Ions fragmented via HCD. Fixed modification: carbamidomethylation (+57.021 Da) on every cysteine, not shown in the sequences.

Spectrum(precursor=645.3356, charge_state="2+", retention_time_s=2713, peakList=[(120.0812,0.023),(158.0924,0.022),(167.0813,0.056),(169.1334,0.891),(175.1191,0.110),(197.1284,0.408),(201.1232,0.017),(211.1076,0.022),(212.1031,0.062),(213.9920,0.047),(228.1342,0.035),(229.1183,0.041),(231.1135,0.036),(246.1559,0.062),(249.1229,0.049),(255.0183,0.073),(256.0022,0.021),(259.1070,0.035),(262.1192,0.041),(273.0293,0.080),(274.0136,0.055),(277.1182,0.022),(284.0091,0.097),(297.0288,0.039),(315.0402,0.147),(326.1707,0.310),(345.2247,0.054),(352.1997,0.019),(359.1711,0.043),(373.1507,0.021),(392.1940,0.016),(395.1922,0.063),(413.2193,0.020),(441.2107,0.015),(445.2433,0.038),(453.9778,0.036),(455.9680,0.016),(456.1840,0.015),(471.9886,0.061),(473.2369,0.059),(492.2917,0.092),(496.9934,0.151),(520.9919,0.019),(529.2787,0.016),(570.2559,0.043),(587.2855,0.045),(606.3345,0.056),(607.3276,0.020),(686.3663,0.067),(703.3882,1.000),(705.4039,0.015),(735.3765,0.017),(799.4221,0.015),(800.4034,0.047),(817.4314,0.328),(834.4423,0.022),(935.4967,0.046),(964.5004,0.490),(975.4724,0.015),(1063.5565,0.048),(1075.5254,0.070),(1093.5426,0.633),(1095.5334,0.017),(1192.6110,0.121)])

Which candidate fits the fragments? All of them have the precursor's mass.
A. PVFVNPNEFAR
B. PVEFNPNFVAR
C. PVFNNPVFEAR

It is B, PVEFNPNFVAR. Looking at matched b and y ions, we get 5 for A, 15 for B and 5 for C.

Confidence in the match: 0.99
Fragment ions:
* 703.3882 = y6
* 169.1334 = a2
* 1093.5426 = y9
* 964.5004 = y8
* 197.1284 = b2
* 817.4314 = y7
* 326.1707 = b3
* 1192.6110 = y10
* 175.1191 = y1
* 492.2917 = y4
* 1075.5254 = y9-H2O
* 686.3663 = y6-NH3
* 246.1559 = y2
* 212.1031 = int NP
* 473.2369 = b4
* 606.3345 = y5
* 345.2247 = y3
* 249.1229 = int EF-CO
* 800.4034 = y7-NH3
* 587.2855 = b5
* 570.2559 = b5-NH3
* 359.1711 = int FNP
* 262.1192 = int FN
* 229.1183 = int VE
* 445.2433 = a4
* 259.1070 = int EF-H2O
* 120.0812 = immonium F
* 211.1076 = int VE-H2O
* 158.0924 = y1-NH3
* 277.1182 = int EF
* 352.1997 = y6++
* 201.1232 = int VE-CO
* 529.2787 = int PNFVA